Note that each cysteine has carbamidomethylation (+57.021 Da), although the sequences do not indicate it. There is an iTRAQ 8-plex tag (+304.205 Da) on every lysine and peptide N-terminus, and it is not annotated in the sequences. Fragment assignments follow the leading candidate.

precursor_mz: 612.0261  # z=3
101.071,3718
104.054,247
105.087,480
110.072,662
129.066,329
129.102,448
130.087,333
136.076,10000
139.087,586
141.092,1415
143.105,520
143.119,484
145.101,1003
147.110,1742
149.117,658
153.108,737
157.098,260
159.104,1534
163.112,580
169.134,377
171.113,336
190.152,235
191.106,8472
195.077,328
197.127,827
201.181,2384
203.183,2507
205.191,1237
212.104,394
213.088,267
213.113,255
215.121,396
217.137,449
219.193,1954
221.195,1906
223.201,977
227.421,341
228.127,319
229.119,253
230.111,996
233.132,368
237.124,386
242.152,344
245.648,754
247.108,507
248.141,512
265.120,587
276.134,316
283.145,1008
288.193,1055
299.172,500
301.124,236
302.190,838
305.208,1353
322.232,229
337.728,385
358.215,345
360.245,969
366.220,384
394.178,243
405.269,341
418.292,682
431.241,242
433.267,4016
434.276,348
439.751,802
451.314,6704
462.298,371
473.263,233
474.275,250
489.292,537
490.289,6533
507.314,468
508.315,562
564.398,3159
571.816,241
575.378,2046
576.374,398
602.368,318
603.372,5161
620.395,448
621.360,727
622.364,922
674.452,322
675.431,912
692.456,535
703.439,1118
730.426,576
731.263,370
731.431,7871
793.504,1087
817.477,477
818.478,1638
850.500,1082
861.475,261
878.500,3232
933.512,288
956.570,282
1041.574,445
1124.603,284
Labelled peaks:
| m/z | ion |
|---|---|
| 451.314 | y1 +K |
| 564.398 | y2 +L |
| 692.456 | y3 +Q |
| 793.504 | y4 +T |
| 956.570 | y5 +Y |
| 433.267 | b1 +Q |
| 490.289 | b2 +G |
| 603.372 | b3 +I |
| 731.431 | b4 +Q |
| 878.500 | b5 +F |
| 675.431 | y3-NH3 |
| 473.263 | b2-NH3 |
| 861.475 | b5-NH3 |
| 1124.603 | b7-H2O |
| 405.269 | a1 |
| 462.298 | a2 |
| 575.378 | a3 |
| 703.439 | a4 |
| 850.500 | a5 |
| 143.119 | internal-GI-CO |
| 171.113 | internal-GI |
| 212.104 | internal-TQ-H2O |
| 230.111 | internal-TQ |
| 276.134 | internal-QF |
| 299.172 | internal-GIQ |
| 101.071 | imm Q |
| 136.076 | imm Y |
| 305.208 | cleaved tag |
Top hit: QGIQFYTQLK
Probability correct: 0.99
Calculated monoisotopic mass: 1833.0610 Da | Precursor error: -2.5 ppm | Matched intensity: 53% | Stretches of unproven order: none

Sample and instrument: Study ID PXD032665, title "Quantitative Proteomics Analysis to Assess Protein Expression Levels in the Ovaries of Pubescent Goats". Species sampled: Capra hircus. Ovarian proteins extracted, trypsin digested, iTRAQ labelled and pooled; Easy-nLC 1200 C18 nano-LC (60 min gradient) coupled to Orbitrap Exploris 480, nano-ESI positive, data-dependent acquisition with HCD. Sample conditions: strain: Anhui white goat; material: ovary; itraq mix: prepubertal and pubertal ovaries. Protease for the digest: trypsin.